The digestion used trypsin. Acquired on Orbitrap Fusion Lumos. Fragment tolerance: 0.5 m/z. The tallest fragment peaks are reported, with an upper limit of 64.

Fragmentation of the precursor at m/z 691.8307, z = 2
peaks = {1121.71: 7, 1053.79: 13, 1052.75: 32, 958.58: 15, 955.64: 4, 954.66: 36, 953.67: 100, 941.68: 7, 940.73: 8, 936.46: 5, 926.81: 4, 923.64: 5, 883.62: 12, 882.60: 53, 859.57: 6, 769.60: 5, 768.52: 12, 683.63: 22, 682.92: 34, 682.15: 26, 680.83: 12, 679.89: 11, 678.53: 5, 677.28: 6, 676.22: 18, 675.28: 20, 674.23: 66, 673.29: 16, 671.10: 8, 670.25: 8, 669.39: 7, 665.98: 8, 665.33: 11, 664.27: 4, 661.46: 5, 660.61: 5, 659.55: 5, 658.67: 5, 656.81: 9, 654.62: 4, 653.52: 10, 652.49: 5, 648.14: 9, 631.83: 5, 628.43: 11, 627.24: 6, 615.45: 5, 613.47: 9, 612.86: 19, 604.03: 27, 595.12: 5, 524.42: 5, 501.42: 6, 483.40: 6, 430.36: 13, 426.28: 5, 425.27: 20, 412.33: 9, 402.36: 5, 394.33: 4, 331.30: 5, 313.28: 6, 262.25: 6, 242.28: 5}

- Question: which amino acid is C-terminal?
  Arginine, R.

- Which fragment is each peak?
  262.25: y2 +SR; 425.27: y3 +Y; 524.42: y4 +V; 653.52: y5 +E; 768.52: y6 +D; 882.60: y7 +N; 953.67: y8 +A; 1052.75: y9 +V; 612.86: y11++ +TA; 656.81: y12++ +S; 331.30: b4; 430.36: b5 +V; 501.42: b6 +A; 615.45: b7 +N; 859.57: b9 +DE; 958.58: b10 +V; 1121.71: b11 +Y; 604.03: y11-H2O++; 242.28: b3-H2O; 313.28: b4-H2O; 412.33: b5-H2O; 483.40: b6-H2O; 940.73: b10-H2O; 402.36: a5; 682.92: precursor-H2O++; 426.28: y3 isotope; 654.62: y5 isotope; 769.60: y6 isotope; 883.62: y7 isotope; 954.66: y8 isotope; 1053.79: y9 isotope

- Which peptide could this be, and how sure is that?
  ASTAVANDEVYSR [almost certain]

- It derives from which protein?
  Serine hydroxymethyltransferase (SELMODRAFT_271551, D8SGB5), residues 40 to 52 (shared; other genes: 1).